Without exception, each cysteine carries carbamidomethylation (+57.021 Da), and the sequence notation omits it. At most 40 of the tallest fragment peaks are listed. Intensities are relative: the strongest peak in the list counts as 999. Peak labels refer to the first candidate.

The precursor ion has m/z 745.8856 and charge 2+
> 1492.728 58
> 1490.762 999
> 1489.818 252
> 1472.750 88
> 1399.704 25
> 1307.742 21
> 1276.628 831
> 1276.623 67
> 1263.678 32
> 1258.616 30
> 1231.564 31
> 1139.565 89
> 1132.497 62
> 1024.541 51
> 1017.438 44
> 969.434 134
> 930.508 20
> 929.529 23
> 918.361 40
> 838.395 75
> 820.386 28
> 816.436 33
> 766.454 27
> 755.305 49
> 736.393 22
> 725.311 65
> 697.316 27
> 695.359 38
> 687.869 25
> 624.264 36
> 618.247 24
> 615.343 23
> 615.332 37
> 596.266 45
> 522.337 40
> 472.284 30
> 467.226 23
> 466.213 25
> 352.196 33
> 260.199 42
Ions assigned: y2 260.199, y6 766.454, y8 1024.541, y9 1139.565, y10 1276.623, y11 2+ 695.359, b3 352.196, b4 467.226, b5 596.266, b6 725.311, b7 838.395, b8 969.434, b9 1132.497, b10 1231.564, y10-H2O 1258.616, b7-H2O 820.386, a6 697.316, prec 1490.762
Top candidate: TLHDEELMYVLK
Estimated confidence: near certain
Molecular formula: C67H107N15O21S; Calculated monoisotopic mass: 1489.7487 Da; Share of listed intensity explained: 51%; From protein: Dipeptidase PepE (pepE, A0A3M7L6M5); Taxon: Chryseobacterium nematophagum; Neutral mass: 1489.757 Da; Order not fixed by the main ion series: L11-K12

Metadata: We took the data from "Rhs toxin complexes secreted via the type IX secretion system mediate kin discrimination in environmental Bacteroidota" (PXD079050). Sample organism: Chryseobacterium nematophagum. Recorded for this sample: material: culture supernatant (secreted proteins); time: overnight culture; extract: TCA precipitation. Proteolysis was carried out with trypsin. The instrument in this experiment was timsTOF HT.